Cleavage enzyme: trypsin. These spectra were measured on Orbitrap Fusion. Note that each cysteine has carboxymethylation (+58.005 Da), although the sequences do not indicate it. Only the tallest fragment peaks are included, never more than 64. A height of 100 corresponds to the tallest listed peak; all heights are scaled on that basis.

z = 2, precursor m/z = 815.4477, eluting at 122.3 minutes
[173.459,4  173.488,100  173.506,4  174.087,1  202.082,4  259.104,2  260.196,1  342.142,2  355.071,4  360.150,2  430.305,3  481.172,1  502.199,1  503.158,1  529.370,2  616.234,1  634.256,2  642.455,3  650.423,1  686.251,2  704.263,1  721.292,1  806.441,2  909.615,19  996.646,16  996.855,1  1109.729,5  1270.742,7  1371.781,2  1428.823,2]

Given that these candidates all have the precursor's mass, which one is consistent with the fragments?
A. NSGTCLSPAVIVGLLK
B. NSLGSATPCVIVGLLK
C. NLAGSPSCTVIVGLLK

A, namely NSGTCLSPAVIVGLLK. Looking at matched b and y ions, we get 15 for A, 6 for B and 4 for C.

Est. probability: 99%
Annotated peaks:
y2+ 260.196
y4+ 430.305
y5+ 529.370
y6+ 642.455
y9+ 909.615
y10+ 996.646
y11+ 1109.729
y12+ 1270.742
y13+ 1371.781
y14+ 1428.823
b2+ 202.082
b3+ 259.104
b4+ 360.150
b6+ 634.256
b7+ 721.292
b4-H2O+ 342.142
b5-H2O+ 503.158
b6-H2O+ 616.234
b7-NH3+ 704.263
a2+ 174.087
prec-H2O++ 806.441